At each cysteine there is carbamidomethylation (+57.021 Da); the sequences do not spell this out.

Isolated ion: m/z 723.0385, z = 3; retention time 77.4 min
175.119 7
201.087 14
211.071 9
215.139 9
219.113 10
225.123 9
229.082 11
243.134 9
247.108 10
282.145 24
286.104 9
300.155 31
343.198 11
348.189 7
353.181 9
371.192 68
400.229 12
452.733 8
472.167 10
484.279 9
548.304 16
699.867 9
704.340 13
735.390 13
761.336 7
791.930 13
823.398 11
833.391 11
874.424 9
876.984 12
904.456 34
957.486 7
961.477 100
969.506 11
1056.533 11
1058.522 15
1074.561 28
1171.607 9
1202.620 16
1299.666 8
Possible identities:
  (ac)-DAGEGLLAVQITDQEGKPQR: 80%
  something else: 20%
Observed mass: 2166.094 Da
Assigned peaks:
175.119 7 y(1)
201.087 14 a(2)
211.071 9 b(2)-H2O
215.139 9 none
219.113 10 none
225.123 9 none
229.082 11 b(2)
243.134 9 none
247.108 10 none
282.145 24 EGL-H2O internal
286.104 9 b(3)
300.155 31 EGL internal
343.198 11 QIT internal
348.189 7 none
353.181 9 none
371.192 68 none
400.229 12 y(3)
452.733 8 none
472.167 10 b(5)
484.279 9 none
548.304 16 none
699.867 9 y(12)++
704.340 13 none
735.390 13 y(13)++
761.336 7 none
791.930 13 y(14)++
823.398 11 none
833.391 11 none
874.424 9 none
876.984 12 y(16)++
904.456 34 none
957.486 7 none
961.477 100 none
969.506 11 none
1056.533 11 none
1058.522 15 y(9)
1074.561 28 none
1171.607 9 y(10)
1202.620 16 none
1299.666 8 y(11)

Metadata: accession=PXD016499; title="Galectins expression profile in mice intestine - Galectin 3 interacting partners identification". Organism: Mus musculus. The enzyme used for digestion was trypsin. The data were collected using HCD fragmentation.